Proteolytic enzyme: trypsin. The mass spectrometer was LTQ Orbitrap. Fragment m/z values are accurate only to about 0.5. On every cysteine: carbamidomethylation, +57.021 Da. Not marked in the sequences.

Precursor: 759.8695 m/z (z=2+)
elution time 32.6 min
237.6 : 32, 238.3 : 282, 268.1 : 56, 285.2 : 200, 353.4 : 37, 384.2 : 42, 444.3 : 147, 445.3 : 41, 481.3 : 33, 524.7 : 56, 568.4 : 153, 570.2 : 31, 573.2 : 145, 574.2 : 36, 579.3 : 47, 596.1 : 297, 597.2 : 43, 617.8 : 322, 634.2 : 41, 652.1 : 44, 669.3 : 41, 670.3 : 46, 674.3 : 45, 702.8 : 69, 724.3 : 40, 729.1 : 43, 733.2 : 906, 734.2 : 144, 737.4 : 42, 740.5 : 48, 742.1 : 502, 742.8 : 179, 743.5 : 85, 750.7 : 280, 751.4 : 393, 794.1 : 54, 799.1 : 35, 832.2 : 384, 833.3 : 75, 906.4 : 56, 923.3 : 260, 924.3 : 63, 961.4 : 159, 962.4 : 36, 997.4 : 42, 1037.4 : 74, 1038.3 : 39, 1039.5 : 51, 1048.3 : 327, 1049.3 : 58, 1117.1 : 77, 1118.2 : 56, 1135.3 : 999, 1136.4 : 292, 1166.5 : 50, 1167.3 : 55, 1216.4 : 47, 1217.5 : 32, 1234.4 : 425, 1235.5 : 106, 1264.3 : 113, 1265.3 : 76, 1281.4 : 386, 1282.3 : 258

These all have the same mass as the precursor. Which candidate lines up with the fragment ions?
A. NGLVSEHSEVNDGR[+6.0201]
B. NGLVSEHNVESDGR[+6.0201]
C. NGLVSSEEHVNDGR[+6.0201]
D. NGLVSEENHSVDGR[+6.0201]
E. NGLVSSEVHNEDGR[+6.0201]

Option: E; peptide: NGLVSSEVHNEDGR[+6.0201].

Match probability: 0.99
Peak annotations: 238.3 [y2], 268.1 [b3-NH3], 285.2 [b3], 384.2 [b4], 481.3 [y8^2], 524.7 [y9^2], 568.4 [y10^2], 596.1 [y5], 597.2 [y5 iso1], 617.8 [y11^2], 669.3 [b7-H2O], 674.3 [y12^2], 702.8 [y13^2], 733.2 [y6], 734.2 [y6 iso1], 750.7 [parent-H2O^2], 832.2 [y7], 833.3 [y7 iso1], 906.4 [b9-NH3], 923.3 [b9], 924.3 [b9 iso1], 961.4 [y8], 962.4 [y8 iso1], 1037.4 [b10], 1038.3 [b10 iso1], 1048.3 [y9], 1049.3 [y9 iso1], 1135.3 [y10], 1136.4 [y10 iso1], 1166.5 [b11], 1216.4 [y11-H2O], 1234.4 [y11], 1235.5 [y11 iso1], 1264.3 [b12-NH3], 1265.3 [b12-NH3 iso1], 1281.4 [b12], 1282.3 [b12 iso1]